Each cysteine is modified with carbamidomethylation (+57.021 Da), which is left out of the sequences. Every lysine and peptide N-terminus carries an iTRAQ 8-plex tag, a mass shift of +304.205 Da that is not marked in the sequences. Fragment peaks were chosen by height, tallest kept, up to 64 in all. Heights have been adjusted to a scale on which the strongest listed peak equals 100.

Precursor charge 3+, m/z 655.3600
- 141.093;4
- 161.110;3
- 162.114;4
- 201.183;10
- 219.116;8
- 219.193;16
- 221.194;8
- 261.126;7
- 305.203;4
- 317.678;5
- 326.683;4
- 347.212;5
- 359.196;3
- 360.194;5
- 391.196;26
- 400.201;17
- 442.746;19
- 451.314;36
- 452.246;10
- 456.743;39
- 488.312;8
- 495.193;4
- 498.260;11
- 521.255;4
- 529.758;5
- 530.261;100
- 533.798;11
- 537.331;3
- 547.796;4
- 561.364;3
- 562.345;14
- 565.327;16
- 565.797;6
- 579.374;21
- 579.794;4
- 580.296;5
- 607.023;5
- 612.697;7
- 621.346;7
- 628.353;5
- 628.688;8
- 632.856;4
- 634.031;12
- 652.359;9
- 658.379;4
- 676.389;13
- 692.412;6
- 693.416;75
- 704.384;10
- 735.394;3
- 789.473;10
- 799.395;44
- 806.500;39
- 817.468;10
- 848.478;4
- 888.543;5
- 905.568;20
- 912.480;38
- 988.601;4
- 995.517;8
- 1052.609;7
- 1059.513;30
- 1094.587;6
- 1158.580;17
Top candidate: M(ox)ISM(ox)IM(ox)VLNQK
Assignment confidence: firm
Elemental formula: C70[13C]14H150N20[15N]2O24S3
Theoretical neutral mass: 1963.0766 Da
Error: -9.4 ppm
Cleavages seen: 10 of 10
Observed mass: 1963.058 Da
Residues whose order the peaks leave open: none
Fragment ions: 451.314 y1, 579.374 y2, 693.416 y3, 347.212 y3 2+, 806.500 y4, 905.568 y5, 1052.609 y6, 452.246 b1, 565.327 b2, 652.359 b3, 799.395 b4, 912.480 b5, 1059.513 b6, 1158.580 b7, 561.364 y2-H2O, 562.345 y2-NH3, 676.389 y3-NH3, 789.473 y4-NH3, 888.543 y5-NH3, 988.601 y6-CH4SO, 735.394 b4-CH4SO, 848.478 b5-CH4SO, 995.517 b6-CH4SO, 1094.587 b7-CH4SO, 537.331 a2, 634.031 p-CH4SO 3+, 261.126 int M(ox)I, 360.194 int IM(ox)V, 495.193 int SM(ox)IM(ox)

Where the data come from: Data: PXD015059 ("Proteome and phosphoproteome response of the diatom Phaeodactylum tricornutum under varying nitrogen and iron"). The sample comes from Phaeodactylum tricornutum. Recorded for this sample: material: cells; fraction: fraction 4. MS used: LTQ Orbitrap Velos.